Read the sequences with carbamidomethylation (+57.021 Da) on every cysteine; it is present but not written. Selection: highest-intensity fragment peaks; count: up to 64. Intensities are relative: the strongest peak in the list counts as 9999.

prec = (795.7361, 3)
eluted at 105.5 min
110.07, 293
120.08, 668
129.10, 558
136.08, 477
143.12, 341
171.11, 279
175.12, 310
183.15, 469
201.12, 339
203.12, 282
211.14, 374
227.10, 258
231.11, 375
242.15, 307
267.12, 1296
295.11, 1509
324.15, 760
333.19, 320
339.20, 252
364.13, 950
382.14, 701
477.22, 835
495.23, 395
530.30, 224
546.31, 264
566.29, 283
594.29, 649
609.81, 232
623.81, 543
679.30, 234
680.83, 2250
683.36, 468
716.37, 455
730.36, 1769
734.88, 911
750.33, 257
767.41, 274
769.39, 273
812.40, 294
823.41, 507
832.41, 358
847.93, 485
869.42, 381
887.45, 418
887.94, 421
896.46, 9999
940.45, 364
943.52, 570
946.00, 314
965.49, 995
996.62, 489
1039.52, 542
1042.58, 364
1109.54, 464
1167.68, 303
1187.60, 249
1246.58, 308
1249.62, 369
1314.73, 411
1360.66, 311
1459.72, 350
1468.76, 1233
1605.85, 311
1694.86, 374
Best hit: M(+15.99)FSLVPPEPEEAVFLHNVWK [very strong]
PTMs: oxidation on M1
Formula: C113H165N25O30S
Calculated mass: 2384.1875 Da
Matched intensity: 63%
Neutral mass: 2384.186 Da
Order not fixed by the main ion series: M1-F2, P7-E8, P9-A12, F14-L15, N17-V18, W19-K20
Annotated peaks:
ion	m/z
y2	333.19
y4	546.31
y5	683.36
y7	943.52
y8	1042.58
y12	1468.76
y12^2	734.88
y14	1694.86
y14^2	847.93
y15^2	896.46
y16^2	946.00
b2	295.11
b3	382.14
b4	495.23
b5	594.29
y1-18	129.10
y15-18^2	887.45
y15-17^2	887.94
b2-64	231.11
b3-18	364.13
b4-18	477.22
b5-64	530.30
a2	267.12
internal AV-28	143.12
internal AV	171.11
internal SL	201.12
internal PE	227.10
internal PPE	324.15
internal PPEPEE	679.30
H immonium	110.07
F immonium	120.08

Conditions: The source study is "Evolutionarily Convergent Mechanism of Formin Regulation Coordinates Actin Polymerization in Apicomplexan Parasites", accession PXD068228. Species: Toxoplasma gondii ME49. Recorded for this sample: strain: ME49; extract: in-gel tryptic digest. Enzyme: trypsin. Spectrometer: Orbitrap Eclipse.